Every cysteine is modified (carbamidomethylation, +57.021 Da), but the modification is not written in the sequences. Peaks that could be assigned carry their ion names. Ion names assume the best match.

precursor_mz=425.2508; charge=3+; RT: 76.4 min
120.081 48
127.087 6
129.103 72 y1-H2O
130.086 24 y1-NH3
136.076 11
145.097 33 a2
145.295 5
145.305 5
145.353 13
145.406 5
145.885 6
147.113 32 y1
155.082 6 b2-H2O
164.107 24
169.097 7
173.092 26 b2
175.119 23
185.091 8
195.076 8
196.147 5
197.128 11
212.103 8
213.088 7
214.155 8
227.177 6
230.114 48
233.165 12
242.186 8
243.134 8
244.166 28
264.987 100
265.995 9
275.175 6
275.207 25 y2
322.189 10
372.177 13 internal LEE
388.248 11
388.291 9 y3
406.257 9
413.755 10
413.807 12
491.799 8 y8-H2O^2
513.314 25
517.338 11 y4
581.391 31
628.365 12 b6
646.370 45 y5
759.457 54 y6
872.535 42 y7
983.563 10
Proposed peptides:
* ATTQILEELKK: confident, 99%
Theoretical neutral mass: 1272.7289 Da
Error: +1.3 ppm
Explained intensity: 43%
Bond coverage: 8 of 10
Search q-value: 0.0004

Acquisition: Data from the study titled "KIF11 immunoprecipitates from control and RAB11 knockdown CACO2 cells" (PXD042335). Derived from Homo sapiens. The sample: strain: Caco2; material: cell lysate immunoprecipitate; genotype: control; treatment: anti-KIF11 immunoprecipitation. The protein sample was treated with trypsin for digestion. Instrument = Q Exactive HF; fragmentation = HCD.